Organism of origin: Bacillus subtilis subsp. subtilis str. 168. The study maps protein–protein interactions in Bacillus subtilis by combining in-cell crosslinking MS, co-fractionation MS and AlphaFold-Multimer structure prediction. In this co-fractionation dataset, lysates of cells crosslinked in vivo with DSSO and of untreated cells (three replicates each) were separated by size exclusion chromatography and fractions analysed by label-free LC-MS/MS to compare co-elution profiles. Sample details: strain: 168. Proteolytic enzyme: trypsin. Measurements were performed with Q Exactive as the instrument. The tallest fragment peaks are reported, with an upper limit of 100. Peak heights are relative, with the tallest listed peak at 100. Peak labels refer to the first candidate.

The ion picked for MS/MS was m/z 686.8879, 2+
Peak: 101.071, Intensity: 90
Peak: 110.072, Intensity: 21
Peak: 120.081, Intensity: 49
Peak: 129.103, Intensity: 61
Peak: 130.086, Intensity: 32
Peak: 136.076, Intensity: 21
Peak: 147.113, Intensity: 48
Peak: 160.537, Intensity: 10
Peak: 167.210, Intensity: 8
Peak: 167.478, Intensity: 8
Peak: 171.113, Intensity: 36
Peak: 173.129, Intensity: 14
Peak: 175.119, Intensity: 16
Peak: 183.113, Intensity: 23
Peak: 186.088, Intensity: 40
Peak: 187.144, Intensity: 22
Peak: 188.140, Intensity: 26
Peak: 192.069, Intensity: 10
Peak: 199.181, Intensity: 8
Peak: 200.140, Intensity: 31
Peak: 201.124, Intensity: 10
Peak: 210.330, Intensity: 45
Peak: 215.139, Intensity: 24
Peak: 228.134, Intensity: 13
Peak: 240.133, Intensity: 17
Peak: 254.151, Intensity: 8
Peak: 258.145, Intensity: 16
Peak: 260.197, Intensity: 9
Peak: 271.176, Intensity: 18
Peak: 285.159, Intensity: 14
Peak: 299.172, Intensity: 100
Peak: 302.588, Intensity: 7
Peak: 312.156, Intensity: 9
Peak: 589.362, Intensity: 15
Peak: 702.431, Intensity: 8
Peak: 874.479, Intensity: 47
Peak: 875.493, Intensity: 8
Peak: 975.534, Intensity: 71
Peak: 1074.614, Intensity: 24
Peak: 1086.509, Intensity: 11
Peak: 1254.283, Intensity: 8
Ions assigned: y1 = 147.113; y5 = 589.362; y6 = 702.431; y8 = 874.479; y9 = 975.534; y10 = 1074.614; b2 = 171.113; b3 = 299.172; y1-H2O = 129.103; y1-NH3 = 130.086; y2-H2O = 258.145; a3 = 271.176; Q immonium = 101.071
Hits:
#1 LGQVTGDLSLIEK (prob. 0.99)
PTMs: none; Chemical formula: C60H105N15O21; Monoisotopic mass: 1371.7609 Da; Share of listed intensity explained: 54%; Bond coverage: 7 of 12; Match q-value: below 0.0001; Protein: Uncharacterized protein YyaL (yyaL, P37512); Protein positions: 558-570; Species: Bacillus subtilis